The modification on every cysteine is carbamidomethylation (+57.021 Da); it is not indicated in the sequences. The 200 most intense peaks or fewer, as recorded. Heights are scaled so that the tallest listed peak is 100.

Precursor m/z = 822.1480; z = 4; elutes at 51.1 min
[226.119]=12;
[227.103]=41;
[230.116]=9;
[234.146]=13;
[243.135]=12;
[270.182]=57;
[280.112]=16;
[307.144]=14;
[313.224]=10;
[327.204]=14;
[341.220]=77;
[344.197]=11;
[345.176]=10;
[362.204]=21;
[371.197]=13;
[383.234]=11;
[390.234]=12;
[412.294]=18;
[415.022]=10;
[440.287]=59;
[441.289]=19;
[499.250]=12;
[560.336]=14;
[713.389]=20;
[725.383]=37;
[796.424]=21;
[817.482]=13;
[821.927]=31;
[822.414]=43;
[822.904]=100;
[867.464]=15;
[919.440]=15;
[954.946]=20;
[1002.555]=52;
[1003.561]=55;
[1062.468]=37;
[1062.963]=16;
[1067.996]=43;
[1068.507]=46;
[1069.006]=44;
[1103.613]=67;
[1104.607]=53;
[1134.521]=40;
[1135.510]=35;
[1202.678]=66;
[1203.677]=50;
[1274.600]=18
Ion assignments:
- y2 +SK, 234.146
- y3 +Q, 362.204
- y6 +SYI, 725.383
- y7 +A, 796.424
- y8 +A, 867.464
- y11 +YDE, 1274.600
- y17(2+), 954.946
- y19(2+) +PE, 1067.996
- y3-H2O, 344.197
- y3-NH3, 345.176
- b5-H2O, 499.250
- b7-H2O, 713.389
- internal TGA, 230.116
- y19(2+) iso1, 1068.507
- y19(2+) iso2, 1069.006
Best match: ITQSSLTICFPEYTGANKYDEAASYIQSK
Reliability: fairly confident, 90%
PTMs: only the fixed ones | Molecular formula: C145H221N35O50S | Calculated mass: 3284.5547 Da | Matched intensity: 24% | Source protein: Guanine nucleotide-binding protein G(i) subunit alpha-2 (Gnai2, P08752) | Species: Mus musculus | Residues the ladder does not order: I1-F10, P11-E12, Y13-K18, Y19-E21, S24-I26, S28-K29

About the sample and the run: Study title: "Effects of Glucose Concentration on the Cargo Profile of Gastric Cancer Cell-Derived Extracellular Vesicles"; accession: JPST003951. Sample source (organism): Mus musculus. Conditions of this sample: strain: GAN-KP gastric cancer cells; material: extracellular vesicles from conditioned medium. Enzyme used for proteolysis: trypsin. Note that the instrument was Q Exactive.